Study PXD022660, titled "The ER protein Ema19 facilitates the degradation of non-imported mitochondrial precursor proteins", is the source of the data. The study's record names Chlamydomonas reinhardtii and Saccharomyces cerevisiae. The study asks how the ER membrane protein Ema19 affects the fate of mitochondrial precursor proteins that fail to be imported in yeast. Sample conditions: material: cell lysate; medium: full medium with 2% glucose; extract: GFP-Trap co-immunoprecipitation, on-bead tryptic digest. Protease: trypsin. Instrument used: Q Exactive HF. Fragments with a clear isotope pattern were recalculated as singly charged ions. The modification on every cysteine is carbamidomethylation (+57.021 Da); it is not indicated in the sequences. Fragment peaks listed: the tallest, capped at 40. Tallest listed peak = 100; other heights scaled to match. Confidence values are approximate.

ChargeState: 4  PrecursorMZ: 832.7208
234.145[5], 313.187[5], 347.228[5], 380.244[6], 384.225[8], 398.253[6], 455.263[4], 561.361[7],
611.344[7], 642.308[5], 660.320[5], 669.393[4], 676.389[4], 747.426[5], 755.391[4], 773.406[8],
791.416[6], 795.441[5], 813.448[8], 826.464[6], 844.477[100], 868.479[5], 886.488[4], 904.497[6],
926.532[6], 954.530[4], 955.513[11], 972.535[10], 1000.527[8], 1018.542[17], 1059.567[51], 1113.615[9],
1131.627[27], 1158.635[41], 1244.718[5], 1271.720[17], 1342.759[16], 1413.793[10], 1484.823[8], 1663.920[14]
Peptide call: LSSTSTTLLNLLSGLTAGLAAAIVSQPADTLLSK
Posterior probability: 99%
Modified residues: none | Formula: C146H255N37O50 | Theoretical neutral mass: 3326.8549 Da | Intensity explained: 84% | Backbone bonds with an ion: 18 of 33 | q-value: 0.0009 | Taxon: Saccharomyces cerevisiae | Order not shown by the fragments: L1-L8, S13-L19, T30-L31, S33-K34
Peak annotations:
- y2, 234.145
- y3, 347.228
- y5, 561.361
- y6, 676.389
- y7, 747.426
- y8, 844.477
- y9, 972.535
- y10, 1059.567
- y11, 1158.635
- y12, 1271.720
- y13, 1342.759
- y14, 1413.793
- y15, 1484.823
- b8, 791.416
- b9, 904.497
- b10, 1018.542
- b11, 1131.627
- b12, 1244.718
- y8-H2O, 826.464
- y9-H2O, 954.530
- y9-NH3, 955.513
- b7-H2O, 660.320
- b8-H2O, 773.406
- b9-H2O, 886.488
- b10-H2O, 1000.527
- b11-H2O, 1113.615
- internal AGLA, 313.187
- internal PADTLL, 611.344